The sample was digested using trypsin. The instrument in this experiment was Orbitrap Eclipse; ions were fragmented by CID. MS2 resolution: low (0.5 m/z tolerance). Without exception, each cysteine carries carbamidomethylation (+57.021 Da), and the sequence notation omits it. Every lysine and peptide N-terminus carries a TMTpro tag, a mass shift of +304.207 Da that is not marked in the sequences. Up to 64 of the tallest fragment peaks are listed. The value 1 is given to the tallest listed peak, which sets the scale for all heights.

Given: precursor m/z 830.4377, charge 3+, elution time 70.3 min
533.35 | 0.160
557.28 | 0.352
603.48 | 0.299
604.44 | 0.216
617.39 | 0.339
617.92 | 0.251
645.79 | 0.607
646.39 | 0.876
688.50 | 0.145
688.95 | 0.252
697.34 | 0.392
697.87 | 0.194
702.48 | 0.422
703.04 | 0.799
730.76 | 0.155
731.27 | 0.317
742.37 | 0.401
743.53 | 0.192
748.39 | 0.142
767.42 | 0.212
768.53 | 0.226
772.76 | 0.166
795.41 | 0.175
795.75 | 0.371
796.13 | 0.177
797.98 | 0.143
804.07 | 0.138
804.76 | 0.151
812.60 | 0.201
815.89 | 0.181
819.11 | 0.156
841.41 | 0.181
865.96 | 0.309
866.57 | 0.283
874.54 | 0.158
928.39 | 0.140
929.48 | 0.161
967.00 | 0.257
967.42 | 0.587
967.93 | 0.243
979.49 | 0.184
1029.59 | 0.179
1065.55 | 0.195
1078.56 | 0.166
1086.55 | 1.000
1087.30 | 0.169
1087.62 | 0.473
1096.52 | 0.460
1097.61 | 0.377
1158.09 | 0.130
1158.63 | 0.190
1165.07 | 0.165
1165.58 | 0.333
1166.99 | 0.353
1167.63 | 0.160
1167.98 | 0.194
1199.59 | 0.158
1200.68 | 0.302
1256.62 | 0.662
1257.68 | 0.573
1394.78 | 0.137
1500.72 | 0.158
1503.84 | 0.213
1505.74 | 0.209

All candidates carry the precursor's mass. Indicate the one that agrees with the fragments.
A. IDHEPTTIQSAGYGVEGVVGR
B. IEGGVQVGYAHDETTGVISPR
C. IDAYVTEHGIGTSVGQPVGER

It's C: IDAYVTEHGIGTSVGQPVGER. The counts of b and y ions that match are 3 for A, 2 for B and 24 for C.

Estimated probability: 99%
Annotation: {"533.35": "b2", "557.28": "y5", "617.39": "b8 2+", "645.79": "b9 2+", "688.50": "y14-H2O 2+", "697.34": "y14 2+", "702.48": "b10 2+", "731.27": "b11 2+", "742.37": "y7", "743.53": "y7 isotope", "767.42": "b4", "812.60": "y16 2+", "815.89": "b13-H2O 2+", "841.41": "y8", "866.57": "b5", "874.54": "b14 2+", "928.39": "y9", "967.00": "b16 2+", "1029.59": "y10", "1065.55": "b18 2+", "1078.56": "b7-H2O", "1086.55": "y11", "1096.52": "b7", "1097.61": "b7 isotope", "1158.09": "b20 2+", "1199.59": "y12", "1256.62": "y13", "1257.68": "y13 isotope", "1505.74": "y15-NH3"}